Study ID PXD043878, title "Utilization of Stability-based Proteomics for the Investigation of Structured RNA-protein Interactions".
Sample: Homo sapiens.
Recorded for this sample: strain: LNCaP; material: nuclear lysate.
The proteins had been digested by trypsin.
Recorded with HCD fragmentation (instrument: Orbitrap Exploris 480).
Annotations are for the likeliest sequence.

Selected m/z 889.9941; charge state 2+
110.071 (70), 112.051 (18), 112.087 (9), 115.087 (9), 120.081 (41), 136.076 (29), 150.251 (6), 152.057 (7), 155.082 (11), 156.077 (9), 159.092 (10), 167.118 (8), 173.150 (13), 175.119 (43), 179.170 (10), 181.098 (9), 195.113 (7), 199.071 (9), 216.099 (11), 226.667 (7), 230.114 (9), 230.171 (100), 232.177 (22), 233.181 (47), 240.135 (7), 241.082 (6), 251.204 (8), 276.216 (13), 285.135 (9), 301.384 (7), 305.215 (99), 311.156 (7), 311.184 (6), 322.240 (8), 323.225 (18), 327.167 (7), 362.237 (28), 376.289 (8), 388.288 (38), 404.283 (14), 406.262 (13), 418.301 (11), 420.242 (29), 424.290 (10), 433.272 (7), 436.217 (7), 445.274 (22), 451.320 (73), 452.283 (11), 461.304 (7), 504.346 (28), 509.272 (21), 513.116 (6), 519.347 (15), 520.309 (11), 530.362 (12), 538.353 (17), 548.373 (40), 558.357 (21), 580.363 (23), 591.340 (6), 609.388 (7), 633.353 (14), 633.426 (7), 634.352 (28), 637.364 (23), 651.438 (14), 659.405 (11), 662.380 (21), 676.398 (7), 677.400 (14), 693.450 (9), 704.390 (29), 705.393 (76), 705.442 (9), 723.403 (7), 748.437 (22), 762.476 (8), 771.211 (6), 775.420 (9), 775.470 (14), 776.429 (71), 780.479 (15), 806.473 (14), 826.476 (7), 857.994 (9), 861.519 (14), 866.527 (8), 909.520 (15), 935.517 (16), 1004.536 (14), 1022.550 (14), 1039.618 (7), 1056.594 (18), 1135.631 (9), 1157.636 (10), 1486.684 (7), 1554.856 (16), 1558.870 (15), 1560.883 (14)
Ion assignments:
m/z 120.081: imm. F
m/z 305.215: whole tag
m/z 362.237: b1
m/z 445.274: b2-CH4SO
m/z 451.320: y1
m/z 509.272: b2
m/z 558.357: b3-CH4SO
m/z 580.363: y2
m/z 659.405: b4-CH4SO
m/z 693.450: y3
m/z 705.393: b4-H2O
m/z 723.403: b4
m/z 762.476: y4-H2O
m/z 780.479: y4
m/z 806.473: b5-CH4SO
m/z 857.994: p-CH4SO++
m/z 909.520: y5
m/z 935.517: b6-CH4SO
m/z 1022.550: b7-CH4SO
m/z 1056.594: y6
m/z 1135.631: b8-CH4SO
m/z 1157.636: y7
Match: [+304.2071]-GM[+15.9949]ITFESIEK[+304.2071] (firm, 99%)
Modified residues: a TMTpro tag on the N-terminus, oxidation on M2 and a TMTpro tag on K10 | Theoretical neutral mass: 1777.9781 Da | Precursor mass error: -2.5 ppm | Matched intensity: 31% | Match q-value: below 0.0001 | Protein match: Plasminogen receptor (KT) (PLGRKT, Q9HBL7) | Protein positions: 126-135 | Taxon: Homo sapiens | Neutral mass: 1777.974 Da | Residues whose order the peaks leave open: none